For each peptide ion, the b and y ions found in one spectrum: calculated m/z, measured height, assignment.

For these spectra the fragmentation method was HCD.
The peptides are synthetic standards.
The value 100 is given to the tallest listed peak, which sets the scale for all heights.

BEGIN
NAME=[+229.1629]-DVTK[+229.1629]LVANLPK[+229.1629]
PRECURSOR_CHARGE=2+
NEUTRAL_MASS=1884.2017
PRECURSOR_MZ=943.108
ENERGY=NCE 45
#peak_mz, abundance, Ion
345.1971, 58, b1
376.2757, 37, y1
444.2656, 28, b2
473.3285, 100, y2
508.3312, 11, b5²⁺
545.3132, 22, b3
557.8654, 11, b6²⁺
586.4125, 9, y3
593.3840, 5, b7²⁺
650.4055, 13, b8²⁺
700.4555, 4, y4
902.5712, 50, b4
1015.6552, 38, b5
1114.7236, 22, b6
1185.7607, 12, b7
1299.8037, 15, b8
END

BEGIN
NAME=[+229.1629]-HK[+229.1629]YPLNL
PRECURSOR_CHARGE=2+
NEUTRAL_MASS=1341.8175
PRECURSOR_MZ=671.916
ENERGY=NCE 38
#peak_mz, abundance, Ion
246.1448, 16, y2
359.2289, 4, y3
367.2291, 41, b1
456.2816, 30, y4
492.8052, 32, b4²⁺
549.3472, 94, b5²⁺
606.3687, 100, b6²⁺
619.3450, 15, y5
724.4870, 23, b2
887.5504, 21, b3
976.6029, 25, y6
END

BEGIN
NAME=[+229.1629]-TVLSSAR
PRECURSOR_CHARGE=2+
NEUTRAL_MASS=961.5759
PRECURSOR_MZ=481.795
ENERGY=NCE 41
#peak_mz, abundance, Ion
175.1190, 100, y1
246.1561, 6, y2
331.2179, 29, b1
420.2201, 5, y4
430.2863, 57, b2
533.3042, 18, y5
543.3704, 41, b3
630.4024, 32, b4
632.3726, 19, y6
717.4344, 26, b5
END

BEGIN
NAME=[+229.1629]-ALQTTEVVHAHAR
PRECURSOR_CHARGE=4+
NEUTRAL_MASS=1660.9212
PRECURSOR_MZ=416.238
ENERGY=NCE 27
#peak_mz, abundance, Ion
175.1190, 6, y1
192.1111, 5, y3²⁺
227.6297, 13, y4²⁺
246.1561, 9, y2
296.1591, 48, y5²⁺
301.2073, 57, b1
340.5175, 5, y9³⁺
345.6934, 32, y6²⁺
383.2150, 24, y3
395.2275, 49, y7²⁺
414.2914, 100, b2
454.2521, 43, y4
459.7488, 68, y8²⁺
510.2727, 62, y9²⁺
542.3500, 46, b3
560.7965, 53, y10²⁺
591.3110, 37, y5
643.3976, 6, b4
690.3794, 18, y6
789.4478, 5, y7
918.4904, 4, y8
END

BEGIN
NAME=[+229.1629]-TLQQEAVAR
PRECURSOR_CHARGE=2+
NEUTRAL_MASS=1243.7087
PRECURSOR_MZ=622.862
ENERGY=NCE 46
#peak_mz, abundance, Ion
175.1190, 100, y1
246.1561, 17, y2
331.2179, 51, b1
345.2245, 9, y3
416.2616, 38, y4
444.3019, 55, b2
545.3042, 8, y5
572.3605, 65, b3
673.3628, 8, y6
700.4191, 33, b4
829.4617, 36, b5
900.4988, 16, b6
914.5054, 10, y8
999.5672, 2, b7
END

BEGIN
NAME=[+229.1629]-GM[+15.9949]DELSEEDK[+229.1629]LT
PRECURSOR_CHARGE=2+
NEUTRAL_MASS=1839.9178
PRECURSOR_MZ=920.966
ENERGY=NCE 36
#peak_mz, abundance, Ion
287.1917, 15, b1
434.2271, 3, b2
549.2540, 18, b3
590.4075, 100, y3
678.2966, 9, b4
705.4344, 24, y4
791.3807, 6, b5
804.8950, 12, b10²⁺
834.4770, 24, y5
861.4370, 10, b11²⁺
963.5196, 19, y6
1007.4553, 3, b7
1050.5516, 32, y7
1136.4979, 4, b8
1163.6357, 21, y8
1251.5248, 11, b9
1292.6783, 32, y9
1407.7052, 14, y10
END

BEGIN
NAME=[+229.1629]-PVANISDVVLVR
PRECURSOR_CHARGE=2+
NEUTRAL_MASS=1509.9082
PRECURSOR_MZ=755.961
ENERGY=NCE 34
#peak_mz, abundance, Ion
175.1190, 61, y1
274.1874, 5, y2
387.2714, 8, y3
426.2914, 43, b2
486.3398, 5, y4
497.3285, 27, b3
585.4083, 100, y5
611.3714, 28, b4
700.4352, 6, y6
724.4555, 22, b5
787.4672, 18, y7
811.4875, 5, b6
900.5513, 9, y8
926.5145, 74, b7
1014.5942, 19, y9
1025.5829, 22, b8
1085.6313, 31, y10
1124.6512, 19, b9
1184.6997, 7, y11
1237.7354, 11, b10
1336.8037, 9, b11
END